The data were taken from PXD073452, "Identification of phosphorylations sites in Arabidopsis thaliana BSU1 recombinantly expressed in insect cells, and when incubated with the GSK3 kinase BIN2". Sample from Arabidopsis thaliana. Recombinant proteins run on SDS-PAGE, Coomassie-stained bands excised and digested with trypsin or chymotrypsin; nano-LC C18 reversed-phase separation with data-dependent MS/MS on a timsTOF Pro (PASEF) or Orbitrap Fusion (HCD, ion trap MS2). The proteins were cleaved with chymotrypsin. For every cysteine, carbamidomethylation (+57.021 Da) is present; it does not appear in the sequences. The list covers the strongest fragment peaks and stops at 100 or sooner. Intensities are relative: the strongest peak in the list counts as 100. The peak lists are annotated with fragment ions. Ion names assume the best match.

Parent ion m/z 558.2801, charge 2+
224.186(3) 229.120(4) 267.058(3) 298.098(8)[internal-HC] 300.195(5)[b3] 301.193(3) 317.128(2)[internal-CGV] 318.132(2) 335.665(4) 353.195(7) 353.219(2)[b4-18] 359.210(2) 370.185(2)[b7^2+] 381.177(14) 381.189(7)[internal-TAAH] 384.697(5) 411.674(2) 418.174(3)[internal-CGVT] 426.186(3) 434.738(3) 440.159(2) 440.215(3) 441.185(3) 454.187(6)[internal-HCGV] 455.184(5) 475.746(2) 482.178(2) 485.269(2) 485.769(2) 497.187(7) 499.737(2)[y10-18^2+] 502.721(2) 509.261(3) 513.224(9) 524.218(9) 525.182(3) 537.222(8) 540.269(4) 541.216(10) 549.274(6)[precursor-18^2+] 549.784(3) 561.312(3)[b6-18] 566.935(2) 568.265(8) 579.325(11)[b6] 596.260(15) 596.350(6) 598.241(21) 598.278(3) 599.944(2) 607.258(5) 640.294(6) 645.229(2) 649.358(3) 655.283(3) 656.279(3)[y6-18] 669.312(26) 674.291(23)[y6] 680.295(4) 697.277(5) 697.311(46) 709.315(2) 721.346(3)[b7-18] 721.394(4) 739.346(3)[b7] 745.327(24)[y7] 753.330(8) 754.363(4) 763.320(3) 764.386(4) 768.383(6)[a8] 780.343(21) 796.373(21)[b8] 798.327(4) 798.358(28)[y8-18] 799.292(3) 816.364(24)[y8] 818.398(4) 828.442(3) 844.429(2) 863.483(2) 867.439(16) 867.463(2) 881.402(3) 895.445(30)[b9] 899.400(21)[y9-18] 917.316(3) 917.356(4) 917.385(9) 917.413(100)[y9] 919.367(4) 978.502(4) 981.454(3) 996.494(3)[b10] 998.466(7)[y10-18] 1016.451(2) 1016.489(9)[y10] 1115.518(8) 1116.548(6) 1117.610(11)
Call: VVTAAHCGVTT (almost certain)
Modifications: only the fixed ones
Elemental formula: C46H78N14O16S
Theoretical neutral mass: 1114.5441 Da
Precursor error: +1.4 ppm
Share of listed intensity explained: 46%
Backbone bonds with an ion: 10 of 10
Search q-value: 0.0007
Measured neutral mass: 1114.546 Da
Stretches of unproven order: none